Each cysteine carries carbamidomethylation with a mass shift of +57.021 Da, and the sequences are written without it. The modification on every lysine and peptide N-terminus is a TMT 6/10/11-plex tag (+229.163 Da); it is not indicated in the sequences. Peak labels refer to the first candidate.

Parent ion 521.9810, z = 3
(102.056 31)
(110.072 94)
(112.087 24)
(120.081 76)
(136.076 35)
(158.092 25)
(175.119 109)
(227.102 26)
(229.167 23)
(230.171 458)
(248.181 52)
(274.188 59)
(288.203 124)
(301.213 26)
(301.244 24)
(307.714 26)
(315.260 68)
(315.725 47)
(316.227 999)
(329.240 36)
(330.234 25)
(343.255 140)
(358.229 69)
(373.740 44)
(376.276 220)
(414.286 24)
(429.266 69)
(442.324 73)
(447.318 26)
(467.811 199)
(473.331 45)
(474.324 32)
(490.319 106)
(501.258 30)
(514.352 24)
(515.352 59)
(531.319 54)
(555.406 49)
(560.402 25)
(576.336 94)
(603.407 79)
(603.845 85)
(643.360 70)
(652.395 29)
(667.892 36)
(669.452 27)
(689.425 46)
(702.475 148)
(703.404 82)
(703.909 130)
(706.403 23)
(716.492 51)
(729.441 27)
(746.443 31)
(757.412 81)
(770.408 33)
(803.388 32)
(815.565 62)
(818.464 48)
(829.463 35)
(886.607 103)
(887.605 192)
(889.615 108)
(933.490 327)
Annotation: 376.276 y1, 316.227 y3++, 373.740 y4++, 358.229 b1, 429.266 b2, 576.336 b3, 689.425 b4, 818.464 b5, 933.490 b6, 515.352 y2-NH3, 307.714 y3-NH3++, 729.441 y4-NH3, 330.234 a1, 102.056 E immonium, 112.087 R-NH3 immonium, 120.081 F immonium, 230.171 whole tag
Peptide: QAFLEDVRK [almost certain]
PTMs: only the fixed ones; Calculated mass: 1562.9186 Da; Precursor error: +1.6 ppm; Intensity explained: 47%; Backbone bonds with an ion: 7 of 8; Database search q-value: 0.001; Precursor neutral mass: 1562.921 Da; Residues whose order the peaks leave open: V7-R8

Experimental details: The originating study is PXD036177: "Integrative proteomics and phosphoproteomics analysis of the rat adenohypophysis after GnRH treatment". Organism: Rattus norvegicus. Sample details: material: adenohypophysis; multiplexed conditions: negative control and GnRH (gonadorelin) treated. Peptides were generated by digestion with trypsin. Acquisition: HCD on Q Exactive HF.